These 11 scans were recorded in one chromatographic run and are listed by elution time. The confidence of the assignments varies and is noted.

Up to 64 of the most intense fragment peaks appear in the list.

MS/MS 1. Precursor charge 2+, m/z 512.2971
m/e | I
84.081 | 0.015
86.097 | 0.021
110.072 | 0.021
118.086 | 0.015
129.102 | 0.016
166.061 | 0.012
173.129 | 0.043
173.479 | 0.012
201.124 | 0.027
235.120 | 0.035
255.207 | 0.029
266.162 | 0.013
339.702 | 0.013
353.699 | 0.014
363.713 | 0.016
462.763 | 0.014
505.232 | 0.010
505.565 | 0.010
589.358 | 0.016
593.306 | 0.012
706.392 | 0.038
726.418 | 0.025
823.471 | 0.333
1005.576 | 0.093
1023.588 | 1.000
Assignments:
mz,ion
118.086,y1
589.358,y5
726.418,y6
363.713,y6(2+)
823.471,y7
462.763,y8(2+)
201.124,b2
173.129,a2
1023.588,precursor
593.306,internal PHKTE
706.392,internal PHKTEL
84.081,K-NH3 immonium
86.097,L/I immonium
110.072,H immonium
Shortlist:
#1 VTPHKTELV - high, 95%
Taxon: Homo sapiens

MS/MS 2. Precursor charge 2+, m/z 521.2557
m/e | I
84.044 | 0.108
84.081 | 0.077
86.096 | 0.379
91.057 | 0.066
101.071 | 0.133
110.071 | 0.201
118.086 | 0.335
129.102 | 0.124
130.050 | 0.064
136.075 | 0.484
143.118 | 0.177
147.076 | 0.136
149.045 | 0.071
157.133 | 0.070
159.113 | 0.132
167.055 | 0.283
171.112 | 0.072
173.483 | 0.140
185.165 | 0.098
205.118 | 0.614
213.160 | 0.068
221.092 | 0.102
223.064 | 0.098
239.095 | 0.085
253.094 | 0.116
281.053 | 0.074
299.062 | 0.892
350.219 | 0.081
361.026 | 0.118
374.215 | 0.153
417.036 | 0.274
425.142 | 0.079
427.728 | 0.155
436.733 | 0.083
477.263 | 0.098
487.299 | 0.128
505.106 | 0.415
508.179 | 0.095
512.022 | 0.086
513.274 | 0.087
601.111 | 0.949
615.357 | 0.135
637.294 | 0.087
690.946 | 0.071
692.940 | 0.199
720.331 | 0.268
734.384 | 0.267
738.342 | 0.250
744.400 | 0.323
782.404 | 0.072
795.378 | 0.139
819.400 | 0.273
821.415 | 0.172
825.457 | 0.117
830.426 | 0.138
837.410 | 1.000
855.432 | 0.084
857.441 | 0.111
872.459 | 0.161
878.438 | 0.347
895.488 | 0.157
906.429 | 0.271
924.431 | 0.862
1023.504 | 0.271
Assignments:
mz,ion
118.086,y1
734.384,y6
821.415,y7
878.438,y8
221.092,b2
795.378,b7
84.044,E-H2O immonium
136.075,Y immonium
Shortlist:
#1 YGSPRYAEV - high, 90%
Taxon: Homo sapiens

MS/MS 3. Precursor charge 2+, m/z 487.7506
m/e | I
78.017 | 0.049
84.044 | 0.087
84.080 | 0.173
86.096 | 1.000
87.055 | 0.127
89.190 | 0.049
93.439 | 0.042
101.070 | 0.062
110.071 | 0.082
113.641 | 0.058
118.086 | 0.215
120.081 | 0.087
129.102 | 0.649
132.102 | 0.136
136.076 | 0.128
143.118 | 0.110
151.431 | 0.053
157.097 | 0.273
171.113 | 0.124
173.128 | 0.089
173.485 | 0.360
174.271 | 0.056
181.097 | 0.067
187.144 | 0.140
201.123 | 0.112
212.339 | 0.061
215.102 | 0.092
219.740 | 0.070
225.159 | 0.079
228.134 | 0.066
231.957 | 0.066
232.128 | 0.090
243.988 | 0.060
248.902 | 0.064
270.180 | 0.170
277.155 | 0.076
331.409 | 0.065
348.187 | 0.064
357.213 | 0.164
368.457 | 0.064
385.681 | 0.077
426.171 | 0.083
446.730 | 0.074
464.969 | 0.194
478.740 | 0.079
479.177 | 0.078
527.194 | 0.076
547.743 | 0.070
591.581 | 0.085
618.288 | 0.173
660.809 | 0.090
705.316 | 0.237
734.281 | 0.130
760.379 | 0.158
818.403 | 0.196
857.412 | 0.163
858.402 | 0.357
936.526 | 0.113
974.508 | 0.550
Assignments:
mz,ion
118.086,y1
232.128,y2
618.288,y7
705.316,y8
818.403,y9
157.097,b2
270.180,b3
357.213,b4
857.412,b10
215.102,y2-NH3
129.102,a2
478.740,precursor-H2O(2+)
173.128,internal LS-CO
201.123,internal LS
86.096,L/I immonium
87.055,N immonium
Shortlist:
#1 GVLSGNGGTNV - high, 85%
Taxon: Homo sapiens

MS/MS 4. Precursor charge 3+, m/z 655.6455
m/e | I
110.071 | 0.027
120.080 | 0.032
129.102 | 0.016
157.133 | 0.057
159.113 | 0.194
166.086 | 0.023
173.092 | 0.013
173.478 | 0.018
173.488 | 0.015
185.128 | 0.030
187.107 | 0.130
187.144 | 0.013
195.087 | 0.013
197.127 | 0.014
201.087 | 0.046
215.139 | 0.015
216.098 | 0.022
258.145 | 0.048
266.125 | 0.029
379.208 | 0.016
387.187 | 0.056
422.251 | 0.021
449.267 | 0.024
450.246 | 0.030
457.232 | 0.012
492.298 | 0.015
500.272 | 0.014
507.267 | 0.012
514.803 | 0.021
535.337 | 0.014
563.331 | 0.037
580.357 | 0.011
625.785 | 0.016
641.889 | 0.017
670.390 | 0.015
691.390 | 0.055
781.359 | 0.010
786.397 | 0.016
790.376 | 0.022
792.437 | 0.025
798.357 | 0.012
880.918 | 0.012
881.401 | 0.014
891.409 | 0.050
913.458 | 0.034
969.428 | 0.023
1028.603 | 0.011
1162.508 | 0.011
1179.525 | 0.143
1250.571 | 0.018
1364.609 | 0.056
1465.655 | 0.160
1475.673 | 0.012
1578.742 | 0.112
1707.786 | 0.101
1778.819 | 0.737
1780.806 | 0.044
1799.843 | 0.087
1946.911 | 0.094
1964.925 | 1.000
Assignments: no assignments
Shortlist: unidentified

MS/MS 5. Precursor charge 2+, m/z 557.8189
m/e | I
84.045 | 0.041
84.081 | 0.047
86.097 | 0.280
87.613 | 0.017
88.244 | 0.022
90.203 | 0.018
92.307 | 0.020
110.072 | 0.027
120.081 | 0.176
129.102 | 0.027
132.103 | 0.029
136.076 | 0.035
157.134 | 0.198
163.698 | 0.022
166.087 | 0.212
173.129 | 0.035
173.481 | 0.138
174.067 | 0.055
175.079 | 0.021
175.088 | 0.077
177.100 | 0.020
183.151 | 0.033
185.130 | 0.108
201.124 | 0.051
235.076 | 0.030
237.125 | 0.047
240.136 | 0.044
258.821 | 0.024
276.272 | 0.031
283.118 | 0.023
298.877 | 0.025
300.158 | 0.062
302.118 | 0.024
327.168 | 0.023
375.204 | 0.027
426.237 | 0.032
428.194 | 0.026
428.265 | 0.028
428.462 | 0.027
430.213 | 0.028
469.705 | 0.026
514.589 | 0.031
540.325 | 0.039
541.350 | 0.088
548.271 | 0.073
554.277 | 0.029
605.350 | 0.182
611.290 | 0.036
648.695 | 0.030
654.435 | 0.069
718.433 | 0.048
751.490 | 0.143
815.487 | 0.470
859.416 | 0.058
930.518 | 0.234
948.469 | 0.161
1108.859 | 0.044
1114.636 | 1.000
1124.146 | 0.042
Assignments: no assignments
Shortlist: not identified

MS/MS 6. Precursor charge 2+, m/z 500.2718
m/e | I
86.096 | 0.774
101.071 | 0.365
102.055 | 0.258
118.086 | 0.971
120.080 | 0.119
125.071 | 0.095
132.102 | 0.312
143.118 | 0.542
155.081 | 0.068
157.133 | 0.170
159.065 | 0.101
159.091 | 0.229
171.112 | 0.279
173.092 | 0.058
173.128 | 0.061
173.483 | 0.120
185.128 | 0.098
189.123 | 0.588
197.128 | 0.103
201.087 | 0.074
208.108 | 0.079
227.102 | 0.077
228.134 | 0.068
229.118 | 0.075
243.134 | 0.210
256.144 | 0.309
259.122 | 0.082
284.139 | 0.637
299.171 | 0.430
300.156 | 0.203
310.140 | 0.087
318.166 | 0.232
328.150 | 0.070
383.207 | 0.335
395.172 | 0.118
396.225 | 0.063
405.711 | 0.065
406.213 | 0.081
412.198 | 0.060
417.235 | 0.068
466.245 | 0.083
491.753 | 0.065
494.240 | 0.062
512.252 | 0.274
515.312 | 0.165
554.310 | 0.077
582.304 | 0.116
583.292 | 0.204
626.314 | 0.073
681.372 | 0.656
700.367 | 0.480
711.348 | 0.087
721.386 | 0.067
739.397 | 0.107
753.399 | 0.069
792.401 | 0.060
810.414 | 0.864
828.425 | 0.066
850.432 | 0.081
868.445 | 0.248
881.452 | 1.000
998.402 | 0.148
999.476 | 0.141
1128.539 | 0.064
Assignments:
mz,ion
132.102,y1
185.128,b2
299.171,b3
396.225,b4
626.314,b6
739.397,b7
868.445,b8
243.134,y2-H2O
721.386,b7-H2O
850.432,b8-H2O
157.133,a2
491.753,precursor-NH3(2+)
86.096,L/I immonium
102.055,E immonium
Shortlist:
#1 ALNPETIEI - high, 95%
Taxon: Homo sapiens
Likely also present: AVQPWVEAV (2+), giving y1 118.086, b2 171.112, y2 189.123, y3 318.166, y4 417.235, b5 582.304, b6 681.372, y6 700.367, b7 810.414, y7 828.425, b8 881.452

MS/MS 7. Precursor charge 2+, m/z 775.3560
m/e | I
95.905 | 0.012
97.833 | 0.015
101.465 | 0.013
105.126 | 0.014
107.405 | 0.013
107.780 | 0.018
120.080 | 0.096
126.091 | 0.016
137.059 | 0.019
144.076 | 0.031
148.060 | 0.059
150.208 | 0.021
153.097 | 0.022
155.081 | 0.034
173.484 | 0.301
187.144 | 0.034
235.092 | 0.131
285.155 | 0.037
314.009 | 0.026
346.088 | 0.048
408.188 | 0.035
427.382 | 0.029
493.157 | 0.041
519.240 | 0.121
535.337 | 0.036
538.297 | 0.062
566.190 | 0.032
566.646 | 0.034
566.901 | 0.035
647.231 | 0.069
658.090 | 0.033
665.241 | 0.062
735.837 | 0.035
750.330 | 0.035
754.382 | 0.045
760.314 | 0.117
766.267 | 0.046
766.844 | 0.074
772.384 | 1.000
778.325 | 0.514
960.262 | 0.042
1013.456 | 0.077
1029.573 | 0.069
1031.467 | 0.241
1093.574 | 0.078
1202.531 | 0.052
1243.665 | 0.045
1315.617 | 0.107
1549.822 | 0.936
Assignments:
mz,ion
148.060,y1
235.092,y2
519.240,y5
772.384,y8
665.241,b6
778.325,b7
1031.467,b10
1202.531,b12
1315.617,b13
155.081,b2-H2O
647.231,b6-H2O
760.314,b7-H2O
1013.456,b10-H2O
750.330,a7
766.844,precursor-NH3(2+)
285.155,internal GNL
346.088,internal DDD
493.157,internal FDDD
538.297,internal PGVGNL
120.080,F immonium
Shortlist:
#1 ATFDDDLPGVGNLSE - high, 90%
Taxon: Homo sapiens

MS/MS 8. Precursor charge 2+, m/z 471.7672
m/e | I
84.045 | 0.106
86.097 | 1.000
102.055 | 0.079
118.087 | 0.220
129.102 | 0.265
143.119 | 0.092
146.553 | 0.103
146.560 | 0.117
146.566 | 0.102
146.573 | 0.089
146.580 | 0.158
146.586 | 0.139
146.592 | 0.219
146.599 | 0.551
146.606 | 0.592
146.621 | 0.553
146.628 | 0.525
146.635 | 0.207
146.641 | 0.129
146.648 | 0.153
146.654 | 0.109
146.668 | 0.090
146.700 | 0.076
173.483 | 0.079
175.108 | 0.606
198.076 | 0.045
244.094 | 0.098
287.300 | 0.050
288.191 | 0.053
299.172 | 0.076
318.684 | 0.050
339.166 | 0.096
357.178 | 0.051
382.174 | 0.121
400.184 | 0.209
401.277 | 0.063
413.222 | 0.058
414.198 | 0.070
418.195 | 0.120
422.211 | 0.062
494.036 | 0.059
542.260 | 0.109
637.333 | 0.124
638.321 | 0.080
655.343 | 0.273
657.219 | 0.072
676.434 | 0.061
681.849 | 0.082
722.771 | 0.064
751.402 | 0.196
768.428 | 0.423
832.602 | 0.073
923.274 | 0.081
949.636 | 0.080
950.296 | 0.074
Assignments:
mz,ion
118.087,y1
175.108,y2
288.191,y3
401.277,y4
244.094,b2
357.178,b3
414.198,b4
542.260,b5
655.343,b6
768.428,b7
339.166,b3-H2O
637.333,b6-H2O
638.321,b6-NH3
751.402,b7-NH3
102.055,a1
299.172,internal IGQ
84.045,E-H2O immonium
86.097,L/I immonium
Shortlist:
#1 ENIGQLLGV - very high, 98%
Taxon: Homo sapiens

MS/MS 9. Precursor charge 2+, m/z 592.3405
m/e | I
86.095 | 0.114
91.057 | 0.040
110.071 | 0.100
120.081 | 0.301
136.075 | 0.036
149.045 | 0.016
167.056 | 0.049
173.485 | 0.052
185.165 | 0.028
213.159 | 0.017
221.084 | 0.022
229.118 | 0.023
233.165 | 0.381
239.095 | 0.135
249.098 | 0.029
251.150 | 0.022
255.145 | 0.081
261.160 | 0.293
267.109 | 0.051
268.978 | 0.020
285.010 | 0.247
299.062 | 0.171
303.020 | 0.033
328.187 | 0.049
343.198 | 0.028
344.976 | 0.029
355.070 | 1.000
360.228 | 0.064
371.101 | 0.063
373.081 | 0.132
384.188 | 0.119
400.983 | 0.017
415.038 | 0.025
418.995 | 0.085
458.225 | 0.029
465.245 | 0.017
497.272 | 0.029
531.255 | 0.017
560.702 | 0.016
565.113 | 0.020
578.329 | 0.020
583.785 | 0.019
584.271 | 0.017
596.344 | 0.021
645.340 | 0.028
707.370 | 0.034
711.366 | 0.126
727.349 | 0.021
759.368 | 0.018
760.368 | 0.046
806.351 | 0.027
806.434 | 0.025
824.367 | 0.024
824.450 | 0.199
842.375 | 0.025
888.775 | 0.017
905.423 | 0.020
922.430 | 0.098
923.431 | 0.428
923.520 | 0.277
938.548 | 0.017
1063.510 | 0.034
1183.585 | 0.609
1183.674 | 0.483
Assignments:
mz,ion
384.188,y3
497.272,y4
596.344,y5
711.366,y6
824.450,y7
923.520,y8
261.160,b2
360.228,b3
229.118,y2-H2O
578.329,y5-H2O
806.434,y7-H2O
233.165,a2
1183.674,precursor
328.187,internal VID
465.245,internal DVIH
86.095,L/I immonium
110.071,H immonium
120.081,F immonium
Shortlist:
#1 FLVIDVIHEV - very high, 99%
Taxon: Homo sapiens

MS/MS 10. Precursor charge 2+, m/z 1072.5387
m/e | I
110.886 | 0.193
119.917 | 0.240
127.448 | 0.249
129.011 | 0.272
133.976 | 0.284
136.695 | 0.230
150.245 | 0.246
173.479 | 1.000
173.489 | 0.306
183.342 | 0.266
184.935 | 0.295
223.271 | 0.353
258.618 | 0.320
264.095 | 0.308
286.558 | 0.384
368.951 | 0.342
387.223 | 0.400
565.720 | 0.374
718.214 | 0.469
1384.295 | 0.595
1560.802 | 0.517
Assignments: no assignments
Shortlist: no peptide assigned

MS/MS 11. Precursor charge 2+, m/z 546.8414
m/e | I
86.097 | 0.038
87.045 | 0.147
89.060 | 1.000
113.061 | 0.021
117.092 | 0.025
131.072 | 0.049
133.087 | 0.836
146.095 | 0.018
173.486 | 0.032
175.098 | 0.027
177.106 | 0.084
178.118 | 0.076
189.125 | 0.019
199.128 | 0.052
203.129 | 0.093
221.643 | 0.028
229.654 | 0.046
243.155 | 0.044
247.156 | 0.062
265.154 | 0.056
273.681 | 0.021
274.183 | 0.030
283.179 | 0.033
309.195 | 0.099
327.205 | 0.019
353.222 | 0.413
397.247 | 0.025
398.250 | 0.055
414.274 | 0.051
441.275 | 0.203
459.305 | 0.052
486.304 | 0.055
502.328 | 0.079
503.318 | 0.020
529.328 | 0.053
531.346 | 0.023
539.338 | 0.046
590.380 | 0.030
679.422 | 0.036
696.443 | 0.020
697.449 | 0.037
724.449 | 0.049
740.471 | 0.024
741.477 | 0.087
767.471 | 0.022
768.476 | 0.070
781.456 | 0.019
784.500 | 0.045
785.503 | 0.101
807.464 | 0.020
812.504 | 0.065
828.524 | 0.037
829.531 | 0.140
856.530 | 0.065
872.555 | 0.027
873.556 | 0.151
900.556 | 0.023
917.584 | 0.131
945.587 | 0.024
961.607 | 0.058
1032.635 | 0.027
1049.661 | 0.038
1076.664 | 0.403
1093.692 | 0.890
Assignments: no assignments
Shortlist: none found

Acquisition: The material is from Homo sapiens. Sample details: run type: fraction series; strain: SK-N-MC expressing HLA-A*02:01; material: cells; health: Ewing sarcoma; treatment: untreated; extract: HLA class I peptides (bb7.2 immunoprecipitation); fraction: 3. Digestion: none; peptides measured without protease treatment. The instrument used was Orbitrap Fusion.